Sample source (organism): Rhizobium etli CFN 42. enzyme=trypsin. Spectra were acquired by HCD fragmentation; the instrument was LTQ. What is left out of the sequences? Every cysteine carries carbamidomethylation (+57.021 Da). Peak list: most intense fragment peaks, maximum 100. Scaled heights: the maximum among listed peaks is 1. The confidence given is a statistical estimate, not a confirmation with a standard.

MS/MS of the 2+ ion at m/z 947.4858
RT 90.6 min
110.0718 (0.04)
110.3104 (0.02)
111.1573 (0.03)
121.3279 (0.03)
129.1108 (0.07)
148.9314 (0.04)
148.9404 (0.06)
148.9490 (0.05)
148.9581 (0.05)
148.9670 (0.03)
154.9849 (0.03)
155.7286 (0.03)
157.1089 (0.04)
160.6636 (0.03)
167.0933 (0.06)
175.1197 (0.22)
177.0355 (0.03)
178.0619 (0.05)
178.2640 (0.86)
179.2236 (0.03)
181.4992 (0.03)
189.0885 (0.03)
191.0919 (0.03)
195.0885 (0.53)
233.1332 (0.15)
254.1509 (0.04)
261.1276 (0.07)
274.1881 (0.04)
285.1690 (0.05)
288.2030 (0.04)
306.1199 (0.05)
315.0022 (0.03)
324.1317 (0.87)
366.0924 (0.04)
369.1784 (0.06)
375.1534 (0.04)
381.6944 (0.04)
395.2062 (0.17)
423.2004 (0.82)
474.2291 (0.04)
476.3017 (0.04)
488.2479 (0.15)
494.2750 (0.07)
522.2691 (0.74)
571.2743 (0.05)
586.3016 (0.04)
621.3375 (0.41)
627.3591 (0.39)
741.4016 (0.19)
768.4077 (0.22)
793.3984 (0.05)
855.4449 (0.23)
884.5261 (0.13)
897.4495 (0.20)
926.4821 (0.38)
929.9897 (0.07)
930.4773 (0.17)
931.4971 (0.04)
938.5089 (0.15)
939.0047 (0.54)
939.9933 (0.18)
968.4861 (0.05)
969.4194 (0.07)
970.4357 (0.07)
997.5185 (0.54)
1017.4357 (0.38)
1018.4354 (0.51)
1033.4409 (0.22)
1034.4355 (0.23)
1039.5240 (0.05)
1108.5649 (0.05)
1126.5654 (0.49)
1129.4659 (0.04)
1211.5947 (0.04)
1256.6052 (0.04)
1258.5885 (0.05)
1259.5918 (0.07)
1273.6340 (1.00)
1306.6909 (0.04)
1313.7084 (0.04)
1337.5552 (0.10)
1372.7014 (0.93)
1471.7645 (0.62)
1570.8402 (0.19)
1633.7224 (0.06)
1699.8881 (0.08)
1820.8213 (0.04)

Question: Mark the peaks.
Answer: [(110.0718, "imm(H)"), (157.1089, "y1-H2O"), (167.0933, "a2"), (175.1197, "y1"), (195.0885, "b2"), (288.2030, "y2"), (306.1199, "b3-H2O"), (324.1317, "b3"), (395.2062, "a4"), (423.2004, "b4"), (494.2750, "a5"), (522.2691, "b5"), (621.3375, "b6"), (627.3591, "y6"), (741.4016, "y7"), (768.4077, "b7"), (855.4449, "y8"), (897.4495, "b8"), (926.4821, "y9"), (968.4861, "b9"), (997.5185, "y10"), (1039.5240, "b10"), (1126.5654, "y11"), (1256.6052, "y12-NH3"), (1273.6340, "y12"), (1372.7014, "y13"), (1471.7645, "y14"), (1570.8402, "y15"), (1699.8881, "y16")]

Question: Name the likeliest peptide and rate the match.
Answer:
#1 GHEVVVFEAANNPGGQIR (prob. 0.99)

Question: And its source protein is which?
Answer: 2,4-dienoyl-CoA reductase (NADPH) protein (stcD, Q2JYN9), residues 408 to 425.

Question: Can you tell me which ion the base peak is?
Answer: m/z 1273.6340 is identified as y12, representing the last 12 residues (FEAANNPGGQIR), charge 1+.

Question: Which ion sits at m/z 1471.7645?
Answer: What appears at m/z 1471.7645 is y14, namely the last 14 residues (VVFEAANNPGGQIR), charge 1+.

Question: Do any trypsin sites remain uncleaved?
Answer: No site was missed.